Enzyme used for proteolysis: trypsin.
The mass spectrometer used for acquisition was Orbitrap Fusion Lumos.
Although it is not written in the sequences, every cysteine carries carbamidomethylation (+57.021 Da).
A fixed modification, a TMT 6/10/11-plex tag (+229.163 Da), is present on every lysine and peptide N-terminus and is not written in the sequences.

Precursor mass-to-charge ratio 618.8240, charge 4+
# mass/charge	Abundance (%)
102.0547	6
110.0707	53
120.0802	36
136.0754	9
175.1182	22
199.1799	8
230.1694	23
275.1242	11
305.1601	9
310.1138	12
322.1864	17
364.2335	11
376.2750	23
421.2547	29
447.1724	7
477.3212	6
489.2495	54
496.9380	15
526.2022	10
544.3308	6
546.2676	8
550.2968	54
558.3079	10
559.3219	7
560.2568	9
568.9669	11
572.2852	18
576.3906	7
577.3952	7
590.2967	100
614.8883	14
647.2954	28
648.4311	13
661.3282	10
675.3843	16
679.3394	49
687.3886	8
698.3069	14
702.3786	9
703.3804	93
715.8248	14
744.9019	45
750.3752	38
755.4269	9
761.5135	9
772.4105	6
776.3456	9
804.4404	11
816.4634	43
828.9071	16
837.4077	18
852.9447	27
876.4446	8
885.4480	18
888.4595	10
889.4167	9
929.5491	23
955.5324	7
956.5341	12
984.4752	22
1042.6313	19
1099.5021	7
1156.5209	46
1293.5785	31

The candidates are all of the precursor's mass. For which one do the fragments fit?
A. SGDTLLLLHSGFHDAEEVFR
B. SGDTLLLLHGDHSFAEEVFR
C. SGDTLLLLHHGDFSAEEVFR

Candidate C. Count the b and y ions that match: 18 for A, 20 for B and 24 for C.

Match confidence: 0.99
Annotated peaks: y1 = 175.1182, y2 = 322.1864, y3 = 421.2547, y4 = 550.2968, y5 = 679.3394, y6 = 750.3752, y7 = 837.4077, y8 = 984.4752, y9 = 1099.5021, y10 = 1156.5209, y11 = 1293.5785, y11++ = 647.2954, y12++ = 715.8248, y14++ = 828.9071, y15++ = 885.4480, b3 = 489.2495, b4 = 590.2967, b5 = 703.3804, b6 = 816.4634, b7 = 929.5491, b8 = 1042.6313, b11++ = 687.3886, b12++ = 744.9019, b12+++ = 496.9380, y2-NH3 = 305.1601, y5-H2O = 661.3282, y15-H2O++ = 876.4446, b4-H2O = 572.2852, b14-H2O++ = 852.9447, b15-H2O++ = 888.4595, a5 = 675.3843, int HH = 275.1242, int HGD = 310.1138, int LLH = 364.2335, int HHGD = 447.1724, immonium E = 102.0547, immonium H = 110.0707, immonium F = 120.0802, cleaved tag = 230.1694